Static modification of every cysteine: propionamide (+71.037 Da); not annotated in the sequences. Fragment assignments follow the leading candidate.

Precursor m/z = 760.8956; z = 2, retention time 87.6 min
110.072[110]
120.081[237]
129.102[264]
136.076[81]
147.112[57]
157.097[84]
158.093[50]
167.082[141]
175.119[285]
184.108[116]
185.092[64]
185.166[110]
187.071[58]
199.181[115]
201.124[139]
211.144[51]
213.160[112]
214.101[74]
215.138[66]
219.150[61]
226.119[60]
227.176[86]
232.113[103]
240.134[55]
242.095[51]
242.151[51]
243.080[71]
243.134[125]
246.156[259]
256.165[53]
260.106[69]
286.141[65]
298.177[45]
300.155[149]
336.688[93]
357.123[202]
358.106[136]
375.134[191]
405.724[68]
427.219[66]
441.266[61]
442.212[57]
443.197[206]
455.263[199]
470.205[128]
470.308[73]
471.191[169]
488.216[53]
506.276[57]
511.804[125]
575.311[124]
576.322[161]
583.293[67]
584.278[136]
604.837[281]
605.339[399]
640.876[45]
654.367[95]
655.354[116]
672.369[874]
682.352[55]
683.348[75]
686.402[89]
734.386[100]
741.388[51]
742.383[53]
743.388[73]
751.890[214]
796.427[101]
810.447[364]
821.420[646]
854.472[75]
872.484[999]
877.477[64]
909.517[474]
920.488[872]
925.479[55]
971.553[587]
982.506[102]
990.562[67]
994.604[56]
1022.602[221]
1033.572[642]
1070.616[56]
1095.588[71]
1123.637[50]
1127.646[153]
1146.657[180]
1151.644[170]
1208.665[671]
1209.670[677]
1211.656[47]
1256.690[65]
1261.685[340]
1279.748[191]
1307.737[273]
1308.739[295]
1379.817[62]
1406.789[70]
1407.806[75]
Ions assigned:
920.49	y8
821.42	y7
1033.57	y9
605.34	y5
1261.69	y11
175.12	y1
751.89	prec-H2O 2+
357.12	b3-H2O
375.13	b3
1146.66	y10
471.19	b4-NH3
358.11	b3-NH3
584.28	b5-NH3
470.21	b4-H2O
232.11	a2
734.39	y6
683.35	b6-NH3
243.08	b2-NH3
260.11	b2
583.29	b5-H2O
506.28	y4
488.22	b4
242.10	b2-H2O
158.09	y1-NH3
Suggested sequence: QMDIIVSEVSMIR
How sure: firm, 99%
Also possible: none in contention
Calculated monoisotopic mass: 1519.7738 Da; Intensity explained: 30%; Bond coverage: 9 of 12; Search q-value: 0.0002; Protein: DNA-directed RNA polymerase II subunit RPB2 (POLR2B, P30876); Protein positions: 593-605; Neutral mass: 1519.777 Da

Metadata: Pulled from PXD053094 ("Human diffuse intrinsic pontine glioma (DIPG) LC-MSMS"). The sample was taken from Homo sapiens. The proteins were cleaved with trypsin. Setup: Q Exactive HF, HCD.